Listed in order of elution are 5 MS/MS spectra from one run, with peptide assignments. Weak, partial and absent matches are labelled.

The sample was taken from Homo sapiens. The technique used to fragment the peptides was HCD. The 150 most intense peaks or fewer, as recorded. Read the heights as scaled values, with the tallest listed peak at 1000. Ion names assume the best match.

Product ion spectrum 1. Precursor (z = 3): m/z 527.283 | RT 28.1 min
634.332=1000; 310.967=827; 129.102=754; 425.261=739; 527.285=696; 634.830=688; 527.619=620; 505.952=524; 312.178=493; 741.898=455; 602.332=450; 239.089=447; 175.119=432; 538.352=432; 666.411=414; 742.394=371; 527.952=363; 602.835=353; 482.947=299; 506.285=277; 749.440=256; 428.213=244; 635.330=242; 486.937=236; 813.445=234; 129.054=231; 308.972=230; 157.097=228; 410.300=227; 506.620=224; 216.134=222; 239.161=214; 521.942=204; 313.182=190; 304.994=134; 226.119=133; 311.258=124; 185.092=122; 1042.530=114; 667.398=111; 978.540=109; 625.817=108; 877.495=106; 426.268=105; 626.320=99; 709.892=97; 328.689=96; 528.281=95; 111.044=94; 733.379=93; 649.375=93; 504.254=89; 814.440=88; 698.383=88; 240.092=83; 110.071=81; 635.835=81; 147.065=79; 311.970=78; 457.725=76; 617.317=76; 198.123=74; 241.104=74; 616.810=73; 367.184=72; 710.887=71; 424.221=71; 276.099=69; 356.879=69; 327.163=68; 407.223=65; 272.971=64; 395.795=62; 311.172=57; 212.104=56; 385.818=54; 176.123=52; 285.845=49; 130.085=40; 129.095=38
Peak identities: 175.119 = y1; 312.178 = y2; 425.261 = y3; 538.352 = y4; 666.411 = y5; 813.445 = y6; 407.223 = y6^2; 634.332 = y10^2; 698.383 = y11^2; 741.898 = y12^2; 185.092 = b2; 157.097 = b3^2; 457.725 = b8^2; 649.375 = y5-17; 749.440 = y6-64; 877.495 = y7-64; 602.332 = y10-64^2; 625.817 = y10-17^2; 709.892 = y12-64^2; 733.379 = y12-17^2; 311.172 = b6-18^2; 505.952 = prec-64^3; 527.285 = prec^3; 198.123 = internal PQ-28; 216.134 = internal SK; 226.119 = internal PQ; 276.099 = internal QM(ox); 110.071 = imm(H); 176.123 = y1 iso1; 313.182 = y2 iso1; 426.268 = y3 iso1; 506.285 = prec-64^3 iso1; 506.620 = prec-64^3 iso2; 527.619 = prec^3 iso1; 527.952 = prec^3 iso2; 602.835 = y10-64^2 iso1; 626.320 = y10-17^2 iso1; 634.830 = y10^2 iso1; 635.330 = y10^2 iso2; 635.835 = y10^2 iso3; 742.394 = y12^2 iso1
Peptide: PSKPQTQM(ox)QLIHR
Estimated confidence: 99%
Formula: C67H114N22O20S; Organism: Homo sapiens

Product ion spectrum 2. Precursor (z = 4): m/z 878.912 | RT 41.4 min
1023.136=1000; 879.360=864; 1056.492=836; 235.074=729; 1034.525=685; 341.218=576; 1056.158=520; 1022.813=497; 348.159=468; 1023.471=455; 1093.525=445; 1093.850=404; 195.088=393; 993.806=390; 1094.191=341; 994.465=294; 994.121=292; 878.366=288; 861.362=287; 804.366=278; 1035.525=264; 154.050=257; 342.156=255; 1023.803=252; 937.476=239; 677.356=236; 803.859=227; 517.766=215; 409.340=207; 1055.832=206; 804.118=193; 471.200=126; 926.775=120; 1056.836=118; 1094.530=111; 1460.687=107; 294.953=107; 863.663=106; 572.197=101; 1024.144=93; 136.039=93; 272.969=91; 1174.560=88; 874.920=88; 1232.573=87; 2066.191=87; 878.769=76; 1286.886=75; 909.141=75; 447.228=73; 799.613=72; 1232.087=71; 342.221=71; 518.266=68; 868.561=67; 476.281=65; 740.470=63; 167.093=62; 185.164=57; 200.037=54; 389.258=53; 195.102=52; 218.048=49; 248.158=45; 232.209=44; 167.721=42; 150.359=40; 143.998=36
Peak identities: 248.158 = y2; 476.281 = y4; 1460.687 = y15; 993.806 = y29^3; 1022.813 = y30^3; 1055.832 = y31^3; 1093.525 = y32^3; 235.074 = b2; 348.159 = b3; 447.228 = b4; 1232.573 = b24^2; 1056.158 = y31^3 iso1; 1056.492 = y31^3 iso2; 1093.850 = y32^3 iso1; 1094.191 = y32^3 iso2; 1094.530 = y32^3 iso3
Peptide: SM(ox)IVSSDDTVDSTIDREGKPGGTVESGNGEDLTK
Estimated confidence: 60%

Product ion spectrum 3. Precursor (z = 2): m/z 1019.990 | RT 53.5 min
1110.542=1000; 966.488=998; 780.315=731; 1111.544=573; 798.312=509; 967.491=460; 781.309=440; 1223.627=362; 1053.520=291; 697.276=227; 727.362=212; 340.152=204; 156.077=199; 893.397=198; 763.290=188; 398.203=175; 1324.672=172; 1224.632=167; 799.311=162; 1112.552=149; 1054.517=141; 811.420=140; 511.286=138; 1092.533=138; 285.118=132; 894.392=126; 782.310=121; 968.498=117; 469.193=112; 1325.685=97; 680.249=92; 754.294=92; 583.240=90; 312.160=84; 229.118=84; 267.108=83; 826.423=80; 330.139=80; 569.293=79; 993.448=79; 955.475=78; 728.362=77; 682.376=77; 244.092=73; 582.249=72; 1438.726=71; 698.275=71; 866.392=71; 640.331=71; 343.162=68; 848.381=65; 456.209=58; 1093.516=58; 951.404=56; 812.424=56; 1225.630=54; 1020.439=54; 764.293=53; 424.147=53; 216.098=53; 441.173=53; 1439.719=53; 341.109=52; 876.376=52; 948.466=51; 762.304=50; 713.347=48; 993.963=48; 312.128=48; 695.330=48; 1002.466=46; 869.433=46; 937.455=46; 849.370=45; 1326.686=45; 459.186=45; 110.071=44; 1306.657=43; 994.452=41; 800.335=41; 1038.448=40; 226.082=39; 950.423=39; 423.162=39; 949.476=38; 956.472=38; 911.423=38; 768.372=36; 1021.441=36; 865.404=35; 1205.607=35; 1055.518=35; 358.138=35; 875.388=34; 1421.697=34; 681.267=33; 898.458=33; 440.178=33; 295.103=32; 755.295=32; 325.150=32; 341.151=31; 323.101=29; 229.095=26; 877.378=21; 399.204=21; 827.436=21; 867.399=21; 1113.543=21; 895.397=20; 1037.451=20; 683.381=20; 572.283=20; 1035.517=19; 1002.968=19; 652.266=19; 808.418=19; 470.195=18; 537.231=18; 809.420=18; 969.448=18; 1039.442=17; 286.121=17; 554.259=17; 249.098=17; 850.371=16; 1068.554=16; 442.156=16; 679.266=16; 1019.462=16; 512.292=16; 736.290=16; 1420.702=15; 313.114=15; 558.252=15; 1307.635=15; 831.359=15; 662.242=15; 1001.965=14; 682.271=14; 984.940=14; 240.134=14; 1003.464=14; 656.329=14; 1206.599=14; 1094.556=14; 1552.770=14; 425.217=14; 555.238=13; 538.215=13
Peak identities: 156.077 = y1; 285.118 = y2; 398.203 = y3; 511.286 = y4; 640.331 = y5; 727.362 = y6; 869.433 = y8; 966.488 = y9; 1053.520 = y10; 1110.542 = y11; 1223.627 = y12; 1324.672 = y13; 1438.726 = y14; 1552.770 = y15; 267.108 = y2-18; 1035.517 = y10-18; 1092.533 = y11-18; 1205.607 = y12-18; 1306.657 = y13-18; 1420.702 = y14-18; 1421.697 = y14-17; 768.372 = y15-17^2; 340.152 = b3-17; 469.193 = b4-17; 582.249 = b5-18; 583.240 = b5-17; 697.276 = b6-17; 216.098 = internal NT; 226.082 = internal EN-18; 229.118 = internal EV; 240.134 = internal PAA; 244.092 = internal EN; 312.128 = internal NNT-18; 325.150 = internal VEN-18; 330.139 = internal NNT; 343.162 = internal VEN; 358.138 = internal ENN; 456.209 = internal PAASE; 459.186 = internal ENNT; 569.293 = internal PAASEL; 110.071 = imm(H); 286.121 = y2 iso1; 399.204 = y3 iso1; 470.195 = b4-17 iso1; 512.292 = y4 iso1; 698.275 = b6-17 iso1; 728.362 = y6 iso1; 967.491 = y9 iso1; 968.498 = y9 iso2; 1054.517 = y10 iso1; 1055.518 = y10 iso2; 1111.544 = y11 iso1; 1112.552 = y11 iso2; 1224.632 = y12 iso1; 1225.630 = y12 iso2; 1325.685 = y13 iso1; 1326.686 = y13 iso2; 1439.719 = y14 iso1
Peptide: QEVENNTLGSPAASELLEH at M+1
Estimated confidence: 90%
Formula: C85H136N24O34; Organism: Homo sapiens

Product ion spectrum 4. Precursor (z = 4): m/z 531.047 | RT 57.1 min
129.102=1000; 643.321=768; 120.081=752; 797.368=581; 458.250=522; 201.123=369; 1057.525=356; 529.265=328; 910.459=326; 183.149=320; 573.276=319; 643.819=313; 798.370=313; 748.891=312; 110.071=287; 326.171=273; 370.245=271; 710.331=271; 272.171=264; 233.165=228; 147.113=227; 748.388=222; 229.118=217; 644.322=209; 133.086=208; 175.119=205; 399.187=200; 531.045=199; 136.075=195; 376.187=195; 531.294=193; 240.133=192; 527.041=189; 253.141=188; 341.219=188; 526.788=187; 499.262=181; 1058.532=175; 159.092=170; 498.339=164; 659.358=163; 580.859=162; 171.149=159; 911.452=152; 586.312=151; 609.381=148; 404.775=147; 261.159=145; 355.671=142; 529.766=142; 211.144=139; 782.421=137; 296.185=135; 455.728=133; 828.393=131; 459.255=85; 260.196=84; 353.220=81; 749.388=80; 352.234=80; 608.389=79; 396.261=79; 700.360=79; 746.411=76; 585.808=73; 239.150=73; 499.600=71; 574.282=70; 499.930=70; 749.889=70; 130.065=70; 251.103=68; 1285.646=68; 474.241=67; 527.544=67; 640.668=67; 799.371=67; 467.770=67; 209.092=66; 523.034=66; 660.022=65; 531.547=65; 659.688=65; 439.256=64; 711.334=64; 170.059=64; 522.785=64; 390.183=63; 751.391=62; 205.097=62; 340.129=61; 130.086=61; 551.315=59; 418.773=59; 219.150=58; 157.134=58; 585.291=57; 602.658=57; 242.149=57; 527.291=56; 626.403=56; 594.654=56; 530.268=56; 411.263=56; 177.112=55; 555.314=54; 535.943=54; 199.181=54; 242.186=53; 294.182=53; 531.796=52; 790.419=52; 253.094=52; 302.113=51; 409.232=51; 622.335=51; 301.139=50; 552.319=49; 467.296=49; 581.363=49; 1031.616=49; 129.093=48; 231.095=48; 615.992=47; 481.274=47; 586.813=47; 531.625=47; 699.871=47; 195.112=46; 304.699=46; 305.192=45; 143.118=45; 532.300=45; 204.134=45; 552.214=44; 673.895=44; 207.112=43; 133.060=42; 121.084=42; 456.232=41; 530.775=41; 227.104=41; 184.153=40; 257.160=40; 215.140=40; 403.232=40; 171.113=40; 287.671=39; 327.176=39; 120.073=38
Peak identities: 175.119 = y1; 272.171 = y2; 458.250 = y3; 573.276 = y4; 710.331 = y5; 355.671 = y5^2; 797.368 = y6; 399.187 = y6^2; 910.459 = y7; 455.728 = y7^2; 1057.525 = y8; 529.265 = y8^2; 585.808 = y9^2; 1285.646 = y10; 643.321 = y10^2; 699.871 = y11^2; 748.388 = y12^2; 499.262 = y12^3; 622.335 = y15^3; 257.160 = b2; 370.245 = b3; 498.339 = b4; 626.403 = b5; 418.773 = b7^2; 555.314 = b14^3; 390.183 = y6-18^2; 239.150 = b2-18; 240.133 = b2-17; 120.081 = b2-18^2; 352.234 = b3-18; 353.220 = b3-17; 177.112 = b3-17^2; 608.389 = b5-18; 609.381 = b5-17; 304.699 = b5-18^2; 305.192 = b5-17^2; 467.770 = b8-17^2; 526.788 = prec-17^4; 531.045 = prec^4; 183.149 = internal PI-28; 201.123 = internal LS; 211.144 = internal PI; 229.118 = internal ID; 233.165 = internal IF-28; 242.149 = internal QL; 242.186 = internal LK; 253.094 = internal HD; 261.159 = internal IF; 302.113 = internal DW; 326.171 = internal PID; 376.187 = internal DIF; 439.256 = internal PIDI; 467.296 = internal LKQP; 110.071 = imm(H); 159.092 = imm(W); 184.153 = internal PI-28 iso1; 327.176 = internal PID iso1; 456.232 = y7^2 iso1; 459.255 = y3 iso1; 499.600 = y12^3 iso1; 499.930 = y12^3 iso2; 527.041 = prec-17^4 iso1; 527.291 = prec-17^4 iso2; 527.544 = prec-17^4 iso3; 529.766 = y8^2 iso1; 530.268 = y8^2 iso2; 530.775 = y8^2 iso3; 531.294 = prec^4 iso1; 531.547 = prec^4 iso2; 531.796 = prec^4 iso3; 574.282 = y4 iso1; 643.819 = y10^2 iso1; 644.322 = y10^2 iso2; 711.334 = y5 iso1; 748.891 = y12^2 iso1; 749.388 = y12^2 iso2; 749.889 = y12^2 iso3; 798.370 = y6 iso1; 799.371 = y6 iso2; 1058.532 = y8 iso1
Peptide: KQLKQPIDIFLSHDWPR
Estimated confidence: 99%
Formula: C99H153N27O25; Organism: Homo sapiens

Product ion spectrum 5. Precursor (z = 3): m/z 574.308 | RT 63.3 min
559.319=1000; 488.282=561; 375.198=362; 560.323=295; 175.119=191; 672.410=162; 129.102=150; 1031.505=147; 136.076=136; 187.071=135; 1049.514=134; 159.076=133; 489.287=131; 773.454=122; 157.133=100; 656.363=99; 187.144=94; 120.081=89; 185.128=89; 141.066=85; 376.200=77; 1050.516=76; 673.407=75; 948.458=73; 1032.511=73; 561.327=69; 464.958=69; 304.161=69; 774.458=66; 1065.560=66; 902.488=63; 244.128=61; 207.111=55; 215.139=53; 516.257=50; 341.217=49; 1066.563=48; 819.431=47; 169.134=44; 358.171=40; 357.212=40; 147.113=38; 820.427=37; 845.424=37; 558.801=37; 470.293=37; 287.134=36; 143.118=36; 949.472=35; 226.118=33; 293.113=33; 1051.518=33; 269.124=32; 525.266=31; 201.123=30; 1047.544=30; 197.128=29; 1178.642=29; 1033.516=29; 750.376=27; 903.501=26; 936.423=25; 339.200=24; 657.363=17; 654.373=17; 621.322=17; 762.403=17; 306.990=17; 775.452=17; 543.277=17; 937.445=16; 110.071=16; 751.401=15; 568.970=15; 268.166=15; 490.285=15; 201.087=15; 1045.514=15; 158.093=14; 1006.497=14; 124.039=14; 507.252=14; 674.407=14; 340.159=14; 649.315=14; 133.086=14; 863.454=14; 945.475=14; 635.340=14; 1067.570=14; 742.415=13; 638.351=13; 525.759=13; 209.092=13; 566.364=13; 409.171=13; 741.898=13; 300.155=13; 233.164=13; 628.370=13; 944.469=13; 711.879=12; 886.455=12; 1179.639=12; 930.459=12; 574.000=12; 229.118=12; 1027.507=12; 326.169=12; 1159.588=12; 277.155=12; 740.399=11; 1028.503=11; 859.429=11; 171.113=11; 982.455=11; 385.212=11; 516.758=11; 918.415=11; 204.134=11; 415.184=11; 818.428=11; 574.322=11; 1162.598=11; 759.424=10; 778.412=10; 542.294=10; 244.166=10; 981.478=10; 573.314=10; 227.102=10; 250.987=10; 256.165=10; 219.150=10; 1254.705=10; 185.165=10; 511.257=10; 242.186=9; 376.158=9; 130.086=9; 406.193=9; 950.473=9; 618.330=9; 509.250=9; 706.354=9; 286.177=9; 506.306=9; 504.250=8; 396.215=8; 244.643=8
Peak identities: 175.119 = y1; 304.161 = y2; 375.198 = y3; 488.282 = y4; 244.643 = y4^2; 559.319 = y5; 672.410 = y6; 773.454 = y7; 902.488 = y8; 1065.560 = y9; 1178.642 = y10; 187.071 = b2; 300.155 = b3; 415.184 = b4; 543.277 = b5; 656.363 = b6; 819.431 = b7; 948.458 = b8; 1049.514 = b9; 525.266 = b9^2; 1162.598 = b10; 158.093 = y1-17; 287.134 = y2-17; 358.171 = y3-17; 542.294 = y5-17; 1047.544 = y9-18; 759.424 = y13-17^2; 638.351 = b6-18; 930.459 = b8-18; 1031.505 = b9-18; 516.257 = b9-18^2; 159.076 = a2; 628.370 = a6; 157.133 = internal LA-28; 185.128 = internal LA; 187.144 = internal TL-28; 197.128 = internal TL-18; 201.087 = internal AE; 201.123 = internal LD-28; 215.139 = internal TL; 229.118 = internal LD; 242.186 = internal KI; 244.128 = internal DK; 256.165 = internal ALA; 268.166 = internal TLA-18; 277.155 = internal IY; 286.177 = internal TLA; 293.113 = internal YE; 357.212 = internal LDK; 136.076 = imm(Y); 376.200 = y3 iso1; 489.287 = y4 iso1; 516.758 = b9-18^2 iso1; 560.323 = y5 iso1; 561.327 = y5 iso2; 657.363 = b6 iso1; 774.458 = y7 iso1; 820.427 = b7 iso1; 1032.511 = b9-18 iso1; 1033.516 = b9-18 iso2; 1050.516 = b9 iso1; 1051.518 = b9 iso2; 1066.563 = y9 iso1; 1067.570 = y9 iso2; 1179.639 = y10 iso1
Peptide: GELDKIYETLALAER
Estimated confidence: 99%
Formula: C76H125N19O26; Organism: Homo sapiens